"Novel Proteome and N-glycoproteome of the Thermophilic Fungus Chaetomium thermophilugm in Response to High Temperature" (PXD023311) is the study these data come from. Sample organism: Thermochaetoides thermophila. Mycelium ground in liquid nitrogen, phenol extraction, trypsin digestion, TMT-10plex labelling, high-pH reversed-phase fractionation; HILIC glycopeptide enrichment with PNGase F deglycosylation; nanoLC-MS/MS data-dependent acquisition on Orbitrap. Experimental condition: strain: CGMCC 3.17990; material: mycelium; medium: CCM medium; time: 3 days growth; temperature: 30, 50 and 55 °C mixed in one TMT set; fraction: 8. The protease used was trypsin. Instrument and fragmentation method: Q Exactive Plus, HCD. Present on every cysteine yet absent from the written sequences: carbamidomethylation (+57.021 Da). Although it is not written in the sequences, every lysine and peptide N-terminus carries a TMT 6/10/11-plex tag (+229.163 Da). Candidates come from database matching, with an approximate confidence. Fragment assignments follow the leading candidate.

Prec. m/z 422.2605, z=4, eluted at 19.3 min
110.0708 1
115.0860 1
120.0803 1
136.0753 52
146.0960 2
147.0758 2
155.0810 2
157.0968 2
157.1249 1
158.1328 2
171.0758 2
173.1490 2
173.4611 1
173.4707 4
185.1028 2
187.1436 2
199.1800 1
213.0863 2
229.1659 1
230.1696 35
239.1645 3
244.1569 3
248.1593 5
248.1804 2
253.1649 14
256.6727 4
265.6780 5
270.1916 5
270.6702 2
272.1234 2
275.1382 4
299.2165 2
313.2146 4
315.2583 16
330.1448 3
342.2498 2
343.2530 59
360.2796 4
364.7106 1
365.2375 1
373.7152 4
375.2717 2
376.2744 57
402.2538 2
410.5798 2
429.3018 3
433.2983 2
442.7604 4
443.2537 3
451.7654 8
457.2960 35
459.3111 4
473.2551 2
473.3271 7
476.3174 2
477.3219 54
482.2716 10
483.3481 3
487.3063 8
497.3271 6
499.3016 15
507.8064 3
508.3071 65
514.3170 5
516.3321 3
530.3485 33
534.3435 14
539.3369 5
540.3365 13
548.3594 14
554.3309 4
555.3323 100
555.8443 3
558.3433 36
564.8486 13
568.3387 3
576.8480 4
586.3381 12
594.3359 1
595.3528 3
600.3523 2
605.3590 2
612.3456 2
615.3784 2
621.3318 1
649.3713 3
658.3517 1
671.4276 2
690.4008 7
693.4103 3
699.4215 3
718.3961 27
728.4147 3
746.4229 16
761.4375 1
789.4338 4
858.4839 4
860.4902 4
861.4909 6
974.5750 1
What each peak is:
ion	m/z
y1	376.2744
y2	477.3219
y2²⁺	239.1645
y3	534.3435
y4	649.3713
y5	746.4229
y5²⁺	373.7152
y6²⁺	451.7654
y7²⁺	508.3071
y8²⁺	564.8486
y9²⁺	615.3784
y9³⁺	410.5798
b1	343.2530
b2	457.2960
b3	558.3433
b4	671.4276
b8²⁺	576.8480
b9²⁺	605.3590
y2-H2O	459.3111
y3-H2O	516.3321
y5-H2O	728.4147
y5-H2O²⁺	364.7106
y6-H2O²⁺	442.7604
y6-NH3²⁺	443.2537
y7-H2O²⁺	499.3016
y8-H2O²⁺	555.8443
b3-H2O	540.3365
b8-NH3²⁺	568.3387
a1	315.2583
a2	429.3018
a3	530.3485
internal-PD	213.0863
internal-IR	270.1916
internal-IRPD	482.2716
intact tag	230.1696
Call: INTLIRPDGTK
Posterior probability: 0.99
Modifications: only the fixed ones | Molecular formula: C69[13C]8H134N18[15N]2O21 | Precursor mass error: -6.7 ppm | Protein's organism: Chaetomium thermophilum | Precursor neutral mass: 1685.013 Da | Residues whose order the peaks leave open: none